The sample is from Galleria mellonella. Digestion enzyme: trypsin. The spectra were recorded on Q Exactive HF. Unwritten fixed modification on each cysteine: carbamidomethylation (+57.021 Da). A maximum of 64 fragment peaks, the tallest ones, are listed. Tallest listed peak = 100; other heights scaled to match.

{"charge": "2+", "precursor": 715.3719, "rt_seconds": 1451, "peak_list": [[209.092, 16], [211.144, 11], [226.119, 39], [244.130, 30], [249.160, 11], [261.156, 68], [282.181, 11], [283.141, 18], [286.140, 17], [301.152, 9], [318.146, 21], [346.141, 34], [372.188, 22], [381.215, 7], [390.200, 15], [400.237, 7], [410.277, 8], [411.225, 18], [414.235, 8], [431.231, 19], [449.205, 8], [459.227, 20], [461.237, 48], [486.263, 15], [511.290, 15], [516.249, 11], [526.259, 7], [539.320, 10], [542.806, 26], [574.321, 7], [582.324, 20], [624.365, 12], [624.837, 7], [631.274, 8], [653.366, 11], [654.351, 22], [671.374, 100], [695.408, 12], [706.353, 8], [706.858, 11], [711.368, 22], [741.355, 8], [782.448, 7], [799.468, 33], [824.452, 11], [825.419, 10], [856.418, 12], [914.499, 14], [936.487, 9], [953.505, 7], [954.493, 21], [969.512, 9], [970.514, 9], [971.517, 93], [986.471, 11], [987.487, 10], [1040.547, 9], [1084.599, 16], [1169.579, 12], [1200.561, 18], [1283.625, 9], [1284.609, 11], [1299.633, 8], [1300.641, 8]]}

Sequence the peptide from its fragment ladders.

Taking the precursor at m/z 715.3719 with its charge of 2+, we get a neutral mass of 1428.729 Da.

y series from the C-terminal end, starting value H2O + H+ (19.018):
y2 261.156: +242.138 = possibly E + L/I, or K + N
y3 390.200: +129.044 = E
y4 461.237: +71.037 = A
y5 574.321: +113.084 = L/I
y6 671.374: +97.053 = P
y7 799.468: +128.094 = K
y8 914.499: +115.031 = D
y9 971.517: +57.018 = G
y10 1084.599: +113.082 = L/I
Whole peptide (MH+) minus the last y ion: 345.14 = residues not identified by this step

We read the b series from the N-terminus, starting from a proton (1.007):
b? 346.141: +345.134 = residues not identified by this step
b? 459.227: +113.086 = L/I
b? 516.249: +57.022 = G
b? 631.274: +115.025 = D
b? 856.418: +225.144 = possibly K + P
b? 969.512: +113.094 = L/I
b? 1040.547: +71.035 = A
b? 1169.579: +129.032 = E
b? 1283.625: +114.046 = N
Whole peptide (MH+, less water) minus the last b ion: 128.10 = K

Reading, N- to C-terminus: {345.134}LGDKPLAENK (unresolved stretches are given as masses). Read L as L or I.

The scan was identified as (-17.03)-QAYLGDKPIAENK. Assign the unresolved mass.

345.134: (-17.03)-QAY, 345.132 by calculation
Whole peptide: calculated 1428.725 Da, measured 1428.729.

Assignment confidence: 0.99
Labelled peaks: {"211.144": "internal PI", "244.130": "y2-NH3", "261.156": "y2", "282.181": "internal PIA", "286.140": "internal LGD", "301.152": "internal GDK", "318.146": "a3", "346.141": "b3", "372.188": "y3-H2O", "390.200": "y3", "400.237": "y7 2+", "410.277": "internal KPIA", "411.225": "internal PIAE", "414.235": "internal LGDK", "431.231": "a4", "449.205": "internal YLGD", "459.227": "b4", "461.237": "y4", "486.263": "y9 2+", "516.249": "b5", "542.806": "y10 2+", "574.321": "y5", "631.274": "b6", "653.366": "y6-H2O", "654.351": "y6-NH3", "671.374": "y6", "706.858": "precursor-NH3 2+", "741.355": "b7-H2O", "782.448": "y7-NH3", "799.468": "y7", "856.418": "b8", "914.499": "y8", "953.505": "y9-H2O", "954.493": "y9-NH3", "969.512": "b9", "970.514": "b9 M+1", "971.517": "y9", "1040.547": "b10", "1084.599": "y10", "1169.579": "b11", "1283.625": "b12"}